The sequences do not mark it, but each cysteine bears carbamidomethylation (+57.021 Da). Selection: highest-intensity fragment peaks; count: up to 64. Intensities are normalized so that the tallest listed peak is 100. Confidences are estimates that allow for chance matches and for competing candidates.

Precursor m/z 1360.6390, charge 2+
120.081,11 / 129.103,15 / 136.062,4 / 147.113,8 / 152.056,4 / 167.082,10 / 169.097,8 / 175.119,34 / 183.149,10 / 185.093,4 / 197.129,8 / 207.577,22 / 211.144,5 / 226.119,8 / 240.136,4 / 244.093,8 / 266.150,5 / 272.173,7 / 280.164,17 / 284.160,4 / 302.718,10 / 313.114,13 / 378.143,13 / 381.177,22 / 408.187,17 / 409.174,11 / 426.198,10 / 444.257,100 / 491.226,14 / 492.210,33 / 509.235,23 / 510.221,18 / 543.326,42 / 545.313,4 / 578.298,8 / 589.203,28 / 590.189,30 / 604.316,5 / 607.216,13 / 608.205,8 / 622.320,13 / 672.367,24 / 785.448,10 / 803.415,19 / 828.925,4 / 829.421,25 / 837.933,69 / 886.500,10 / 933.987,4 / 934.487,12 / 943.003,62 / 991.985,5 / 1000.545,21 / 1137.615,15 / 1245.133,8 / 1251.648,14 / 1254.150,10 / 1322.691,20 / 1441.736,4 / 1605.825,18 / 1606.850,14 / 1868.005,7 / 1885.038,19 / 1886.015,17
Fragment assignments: y4+ = 444.257 | y16-H3PO4++ = 837.933 | y18-H3PO4++ = 943.003 | y5+ = 543.326 | y1+ = 175.119 | y6+ = 672.367 | y9+ = 1000.545 | y12+ = 1322.691 | y15++ = 803.415 | y15+ = 1605.825 | y10+ = 1137.615 | internal-IPLS[+79.9663] = 491.226 | y11+ = 1251.648 | internal-PLS[+79.9663] = 378.143 | b3-H3PO4+ = 313.114 | b5-H2O+ = 607.216 | b4-H3PO4+ = 426.198 | internal-PS-H2O = 167.082 | internal-IP-CO = 183.149 | y7+ = 785.448 | y8+ = 886.500 | internal-VP = 197.129 | b2+ = 244.093 | b5-NH3+ = 608.205 | internal-PA = 169.097 | y18++ = 991.985 | internal-IP = 211.144 | internal-PSV-H2O = 266.150 | internal-PSV = 284.160 | internal-PS = 185.093
Suggested sequence: QDS[+79.9663]LTIPLS[+79.9663]PSVANHNTIEVPATR [tentative]; QDSLT[+79.9663]IPLS[+79.9663]PSVANHNTIEVPATR [tentative]
Protein: HAD-superfamily hydrolase (cut-1, V5IM63)

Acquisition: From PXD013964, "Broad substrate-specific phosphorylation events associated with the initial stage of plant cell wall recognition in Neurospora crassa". Derived from Neurospora crassa. Sample details: strain: FGSC 2489; genotype: wild type; medium: Vogel's salts, pre-grown on 2% sucrose; treatment: glucomannodextrins; dose: 2 mM; time: 2 minute; extract: IMAC phosphopeptide enrichment. Protein digestion was performed with trypsin. Acquired on Q Exactive.